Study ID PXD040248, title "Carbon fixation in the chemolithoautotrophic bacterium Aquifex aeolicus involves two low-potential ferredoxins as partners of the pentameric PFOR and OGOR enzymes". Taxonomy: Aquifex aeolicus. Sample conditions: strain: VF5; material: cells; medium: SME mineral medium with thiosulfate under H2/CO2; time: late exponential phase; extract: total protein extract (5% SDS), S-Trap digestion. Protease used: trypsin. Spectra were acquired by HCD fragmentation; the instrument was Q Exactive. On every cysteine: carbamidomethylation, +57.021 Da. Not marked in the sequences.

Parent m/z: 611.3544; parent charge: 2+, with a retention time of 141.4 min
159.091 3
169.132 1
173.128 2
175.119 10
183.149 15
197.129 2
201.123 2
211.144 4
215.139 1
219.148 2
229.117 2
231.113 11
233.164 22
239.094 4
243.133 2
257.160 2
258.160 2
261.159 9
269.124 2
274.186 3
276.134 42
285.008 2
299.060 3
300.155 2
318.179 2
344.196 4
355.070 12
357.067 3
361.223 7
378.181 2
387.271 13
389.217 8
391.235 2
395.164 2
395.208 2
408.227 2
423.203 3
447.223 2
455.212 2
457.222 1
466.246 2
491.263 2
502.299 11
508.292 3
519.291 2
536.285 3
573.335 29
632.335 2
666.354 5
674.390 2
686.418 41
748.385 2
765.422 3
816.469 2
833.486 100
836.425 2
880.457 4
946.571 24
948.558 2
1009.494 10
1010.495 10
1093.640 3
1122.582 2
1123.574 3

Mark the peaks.
y1+ +R 175.119 | y2+ +V 274.186 | y3+ +L 387.271 | y4+ +D 502.299 | y5+ +A 573.335 | y6+ +L 686.418 | y7+ +F 833.486 | y8+ +I 946.571 | y9+ +F 1093.640 | b3+ +GAF 276.134 | b4+ +I 389.217 | b5+ +F 536.285 | y2-NH3+ 257.160 | a4+ 361.223 | a5+ 508.292 | int DL-CO 201.123 | int DL 229.117 | int FI-CO 233.164 | int FI 261.159 | int LAD 300.155 | int FIF 408.227 | int FLAD 447.223

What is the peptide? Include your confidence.
GAFIFLADLVR
ID confidence: high, 99%